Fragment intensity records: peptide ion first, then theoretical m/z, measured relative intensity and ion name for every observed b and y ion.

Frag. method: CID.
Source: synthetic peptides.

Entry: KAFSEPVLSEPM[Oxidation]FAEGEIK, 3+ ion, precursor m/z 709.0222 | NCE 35
200.139 ... 1 (b2)
217.624 ... 1 (b4++)
260.197 ... 2 (y2)
282.145 ... 1 (b5++)
288.155 ... 1 (y5++)
347.208 ... 1 (b3)
380.205 ... 1 (b7++)
389.239 ... 1 (y3)
397.208 ... 1 (y7++)
434.240 ... 1 (b4)
436.747 ... 3 (b8++)
446.261 ... 4 (y4)
470.726 ... 1 (y8++)
480.263 ... 2 (b9++)
519.252 ... 100 (y9++)
544.785 ... 8 (b10++)
563.282 ... 6 (b5)
575.304 ... 4 (y5)
583.774 ... 2 (y10++)
593.311 ... 1 (b11++)
627.290 ... 5 (y11++)
646.341 ... 5 (y6)
660.335 ... 1 (b6)
666.829 ... 5 (b12++)
683.832 ... 5 (y12++)
733.366 ... 1 (y13++)
740.363 ... 3 (b13++)
759.404 ... 9 (b7)
775.882 ... 2 (b14++)
781.892 ... 6 (y14++)
793.409 ... 5 (y7)
840.403 ... 6 (b15++)
868.914 ... 1 (b16++)
872.488 ... 13 (b8)
889.930 ... 1 (y16++)
933.435 ... 11 (b17++)
940.444 ... 2 (y8)
959.520 ... 5 (b9)
963.464 ... 1 (y17++)
989.977 ... 9 (b18++)
998.982 ... 1 (y18++)
1037.497 ... 35 (y9)
1088.562 ... 32 (b10)
1166.540 ... 1 (y10)
1185.615 ... 1 (b11)
1253.572 ... 2 (y11)
1332.650 ... 1 (b12)
1366.656 ... 1 (y12)
1479.719 ... 1 (b13)

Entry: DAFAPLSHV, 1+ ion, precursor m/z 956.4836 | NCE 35
334.140 ... 3 (b3)
342.177 ... 15 (y3)
405.177 ... 4 (b4)
455.261 ... 3 (y4)
502.230 ... 3 (b5)
552.314 ... 100 (y5)
615.314 ... 3 (b6)
623.351 ... 28 (y6)
702.346 ... 9 (b7)
770.420 ... 24 (y7)
839.405 ... 70 (b8)
841.457 ... 27 (y8)

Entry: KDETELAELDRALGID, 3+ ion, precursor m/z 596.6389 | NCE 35
187.090 ... 1 (b3++)
244.129 ... 1 (b2)
247.129 ... 3 (y2)
302.135 ... 1 (b5++)
304.150 ... 12 (y3)
373.172 ... 1 (b3)
394.195 ... 1 (b7++)
417.234 ... 3 (y4)
436.745 ... 1 (y8++)
458.717 ... 2 (b8++)
474.219 ... 2 (b4)
488.271 ... 2 (y5)
501.267 ... 3 (y9++)
515.259 ... 7 (b9++)
536.785 ... 1 (y10++)
572.772 ... 2 (b10++)
593.327 ... 1 (y11++)
603.262 ... 1 (b5)
644.373 ... 3 (y6)
650.823 ... 6 (b11++)
657.849 ... 1 (y12++)
686.341 ... 8 (b12++)
708.372 ... 1 (y13++)
716.346 ... 2 (b6)
742.883 ... 100 (b13++)
759.400 ... 3 (y7)
771.394 ... 83 (b14++)
787.383 ... 1 (b7)
827.936 ... 86 (b15++)
830.407 ... 2 (y15++)
872.484 ... 1 (y8)
916.426 ... 2 (b8)
1001.526 ... 1 (y9)
1029.510 ... 1 (b9)
1072.563 ... 1 (y10)
1144.537 ... 1 (b10)
1300.638 ... 1 (b11)
1314.690 ... 1 (y12)

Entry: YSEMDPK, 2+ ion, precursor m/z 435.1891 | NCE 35
147.113 ... 2 (y1)
244.166 ... 97 (y2)
251.103 ... 14 (b2)
310.141 ... 1 (y5++)
359.193 ... 2 (y3)
380.145 ... 3 (b3)
490.233 ... 7 (y4)
511.186 ... 1 (b4)
619.276 ... 34 (y5)
626.213 ... 100 (b5)
706.308 ... 13 (y6)
723.265 ... 1 (b6)

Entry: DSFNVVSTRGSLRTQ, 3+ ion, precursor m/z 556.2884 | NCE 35
203.066 ... 4 (b2)
248.124 ... 19 (y2)
259.158 ... 4 (y4++)
331.185 ... 3 (y6++)
350.135 ... 2 (b3)
404.225 ... 3 (y3)
409.236 ... 6 (y7++)
459.759 ... 16 (y8++)
464.178 ... 9 (b4)
503.751 ... 100 (b9++)
517.309 ... 14 (y4)
532.262 ... 6 (b10++)
552.810 ... 1 (y10++)
563.246 ... 15 (b5)
575.778 ... 5 (b11++)
602.344 ... 22 (y11++)
604.341 ... 4 (y5)
632.320 ... 1 (b12++)
659.365 ... 43 (y12++)
661.363 ... 28 (y6)
662.314 ... 19 (b6)
710.371 ... 4 (b13++)
732.900 ... 68 (y13++)
749.346 ... 2 (b7)
760.894 ... 35 (b14++)
776.416 ... 3 (y14++)
817.464 ... 1 (y7)
850.394 ... 1 (b8)
918.512 ... 1 (y8)
1005.544 ... 1 (y9)
1006.495 ... 1 (b9)
1063.517 ... 1 (b10)
1150.549 ... 1 (b11)

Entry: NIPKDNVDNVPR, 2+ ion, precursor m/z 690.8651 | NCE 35
228.134 ... 1 (b2)
272.172 ... 2 (y2)
325.187 ... 1 (b3)
350.193 ... 1 (y6++)
371.240 ... 1 (y3)
391.214 ... 1 (b7++)
407.214 ... 1 (y7++)
453.282 ... 1 (b4)
485.283 ... 7 (y4)
505.749 ... 1 (b9++)
528.775 ... 2 (y9++)
555.283 ... 1 (b10++)
568.309 ... 2 (b5)
577.302 ... 100 (y10++)
600.310 ... 2 (y5)
633.844 ... 1 (y11++)
682.352 ... 9 (b6)
699.378 ... 1 (y6)
781.420 ... 1 (b7)
813.421 ... 3 (y7)
896.447 ... 3 (b8)
928.448 ... 6 (y8)
1010.490 ... 1 (b9)
1056.543 ... 1 (y9)
1109.559 ... 1 (b10)
1153.596 ... 14 (y10)
1206.611 ... 1 (b11)
1266.680 ... 1 (y11)

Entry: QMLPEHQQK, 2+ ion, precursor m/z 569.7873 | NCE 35
260.106 ... 16 (b2)
275.171 ... 12 (y2)
335.169 ... 11 (y5++)
373.190 ... 33 (b3)
383.696 ... 67 (y6++)
403.230 ... 6 (y3)
432.705 ... 8 (b7++)
440.238 ... 23 (y7++)
470.243 ... 21 (b4)
540.289 ... 28 (y4)
599.286 ... 4 (b5)
669.331 ... 10 (y5)
736.345 ... 12 (b6)
766.384 ... 100 (y6)
864.403 ... 16 (b7)
879.468 ... 58 (y7)
992.462 ... 34 (b8)
1010.509 ... 14 (y8)

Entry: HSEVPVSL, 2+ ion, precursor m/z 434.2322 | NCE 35
132.102 ... 8 (y1)
219.134 ... 60 (y2)
225.098 ... 1 (b2)
227.108 ... 1 (b4++)
275.635 ... 3 (b5++)
318.202 ... 1 (y3)
325.169 ... 3 (b6++)
354.141 ... 1 (b3)
368.685 ... 35 (b7++)
415.255 ... 31 (y4)
453.209 ... 33 (b4)
514.324 ... 1 (y5)
550.262 ... 1 (b5)
643.366 ... 1 (y6)
649.330 ... 100 (b6)
730.398 ... 1 (y7)
736.362 ... 37 (b7)

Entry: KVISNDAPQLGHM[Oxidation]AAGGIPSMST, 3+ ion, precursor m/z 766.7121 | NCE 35
228.171 ... 1 (b2)
329.182 ... 1 (b6++)
338.138 ... 1 (y3)
341.255 ... 1 (b3)
364.701 ... 1 (b7++)
413.227 ... 1 (b8++)
425.170 ... 1 (y4)
428.287 ... 1 (b4)
477.256 ... 1 (b9++)
522.223 ... 23 (y5)
533.798 ... 1 (b10++)
542.330 ... 1 (b5)
562.309 ... 1 (b11++)
616.774 ... 1 (y13++)
635.307 ... 1 (y6)
657.357 ... 1 (b6)
673.316 ... 1 (y14++)
692.328 ... 5 (y7)
704.356 ... 1 (b13++)
737.345 ... 1 (y15++)
739.875 ... 2 (b14++)
749.350 ... 3 (y8)
775.393 ... 2 (b15++)
785.871 ... 1 (y16++)
803.904 ... 2 (b16++)
820.387 ... 1 (y9)
821.390 ... 1 (y17++)
825.446 ... 1 (b8)
832.415 ... 3 (b17++)
888.957 ... 100 (b18++)
891.424 ... 1 (y10)
937.483 ... 1 (b19++)
953.505 ... 1 (b9)
979.441 ... 1 (y20++)
980.999 ... 5 (b20++)
1035.983 ... 1 (y21++)
1038.459 ... 1 (y11)
1046.519 ... 15 (b21++)
1066.589 ... 1 (b10)
1085.517 ... 1 (y22++)
1090.035 ... 1 (b22++)
1123.611 ... 1 (b11)
1175.518 ... 1 (y12)
1232.540 ... 1 (y13)
1260.670 ... 1 (b12)
1345.624 ... 1 (y14)
1549.779 ... 1 (b15)
1570.735 ... 1 (y16)
1663.822 ... 1 (b17)

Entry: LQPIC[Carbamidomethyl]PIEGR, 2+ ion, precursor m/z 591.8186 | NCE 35
175.119 ... 1 (y1)
232.140 ... 1 (y2)
242.150 ... 22 (b2)
286.164 ... 1 (y5++)
339.203 ... 1 (b3)
361.183 ... 1 (y3)
366.179 ... 1 (y6++)
452.287 ... 2 (b4)
471.247 ... 100 (y8++)
474.267 ... 1 (y4)
535.277 ... 1 (y9++)
571.320 ... 3 (y5)
612.317 ... 2 (b5)
709.370 ... 1 (b6)
731.350 ... 7 (y6)
822.454 ... 1 (b7)
844.435 ... 1 (y7)
941.487 ... 85 (y8)
951.497 ... 1 (b8)
1008.518 ... 1 (b9)
1069.546 ... 1 (y9)

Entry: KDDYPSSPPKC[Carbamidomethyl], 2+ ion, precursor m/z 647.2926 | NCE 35
244.129 ... 14 (b2)
307.143 ... 5 (y2)
310.140 ... 1 (b5++)
338.160 ... 1 (y6++)
359.156 ... 20 (b3)
386.687 ... 1 (y7++)
397.172 ... 1 (b7++)
404.196 ... 13 (y3)
445.698 ... 1 (b8++)
468.218 ... 1 (y8++)
494.225 ... 5 (b9++)
501.249 ... 100 (y4)
522.219 ... 37 (b4)
558.272 ... 7 (b10++)
583.245 ... 2 (y10++)
588.281 ... 13 (y5)
619.272 ... 5 (b5)
675.313 ... 7 (y6)
706.304 ... 10 (b6)
772.366 ... 99 (y7)
793.336 ... 84 (b7)
890.389 ... 17 (b8)
935.429 ... 46 (y8)
987.442 ... 4 (b9)
1050.456 ... 17 (y9)
1115.537 ... 37 (b10)
1165.483 ... 30 (y10)

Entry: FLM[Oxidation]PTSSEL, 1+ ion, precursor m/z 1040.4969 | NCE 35
348.177 ... 1 (y3)
408.195 ... 5 (b3)
435.209 ... 1 (y4)
505.248 ... 1 (b4)
536.256 ... 1 (y5)
606.296 ... 11 (b5)
633.309 ... 100 (y6)
693.328 ... 10 (b6)
780.344 ... 37 (y7)
780.360 ... 37 (b7)
893.428 ... 1 (y8)
909.402 ... 36 (b8)